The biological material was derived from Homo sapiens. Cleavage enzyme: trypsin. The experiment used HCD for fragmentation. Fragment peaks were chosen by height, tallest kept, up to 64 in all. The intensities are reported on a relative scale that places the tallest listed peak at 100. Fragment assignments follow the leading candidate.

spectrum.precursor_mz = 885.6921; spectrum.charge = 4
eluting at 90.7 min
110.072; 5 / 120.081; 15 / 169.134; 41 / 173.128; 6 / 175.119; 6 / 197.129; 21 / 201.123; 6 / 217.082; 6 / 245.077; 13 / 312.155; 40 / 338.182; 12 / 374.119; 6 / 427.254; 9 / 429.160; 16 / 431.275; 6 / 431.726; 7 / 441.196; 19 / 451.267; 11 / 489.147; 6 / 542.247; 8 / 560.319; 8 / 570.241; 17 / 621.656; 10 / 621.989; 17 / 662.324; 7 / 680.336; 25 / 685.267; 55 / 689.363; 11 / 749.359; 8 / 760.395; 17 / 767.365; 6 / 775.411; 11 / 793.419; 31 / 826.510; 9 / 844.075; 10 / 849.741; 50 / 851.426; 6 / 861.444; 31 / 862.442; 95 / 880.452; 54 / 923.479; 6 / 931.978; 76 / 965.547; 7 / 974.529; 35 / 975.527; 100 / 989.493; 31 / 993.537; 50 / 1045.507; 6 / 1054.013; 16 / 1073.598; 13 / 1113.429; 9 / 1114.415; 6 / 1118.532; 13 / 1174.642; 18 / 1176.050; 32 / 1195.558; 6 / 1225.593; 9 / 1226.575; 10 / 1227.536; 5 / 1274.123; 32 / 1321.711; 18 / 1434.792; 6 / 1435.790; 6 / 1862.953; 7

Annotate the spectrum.
y(1) +R 175.119
y(3) +KQ 431.275
y(4) +E 560.319
y(5) +E 689.363
y(6) +A 760.395
y(7) +T 861.444
y(8) +L 974.529
y(9) +V 1073.598
y(10) +T 1174.642
y(11) +F 1321.711
y(12) +I 1434.792
y(13)²⁺ +D 775.411
y(16) +PSE 1862.953
y(16)²⁺ 931.978
y(16)³⁺ 621.656
y(17)²⁺ +D 989.493
y(18)²⁺ +E 1054.013
y(19)²⁺ +E 1118.532
y(20)²⁺ +D 1176.050
y(21)²⁺ +V 1225.593
y(22)²⁺ +P 1274.123
y(22)³⁺ 849.741
b(2) +IS 201.123
b(3) +H 338.182
b(4) +L 451.267
b(6) +ND 680.336
b(7) +L 793.419
b(8) +S 880.452
b(9) +I 993.537
y(18)-NH3²⁺ 1045.507
b(6)-H2O 662.324
b(8)-H2O 862.442
b(8)-H2O²⁺ 431.726
b(9)-H2O 975.527
a(2) 173.128
a(9) 965.547
int(PV-CO) 169.134
int(PV) 197.129
int(SE) 217.082
int(DE) 245.077
int(PVD) 312.155
int(DEE) 374.119
int(EDPS) 429.160
int(PVDE) 441.196
int(DEED) 489.147
int(PSEDI) 542.247
int(PVDEE) 570.241
int(PVDEED) 685.267
imm(H) 110.072
imm(F) 120.081
y(16)³⁺ isotope 621.989
y(12) isotope 1435.790

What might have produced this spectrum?
ISHLNDLSIPVDEEDPSEDIFTVLTAEEKQR, probability 0.99

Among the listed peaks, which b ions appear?
b2, b3, b4, b6, b7, b8 and b9.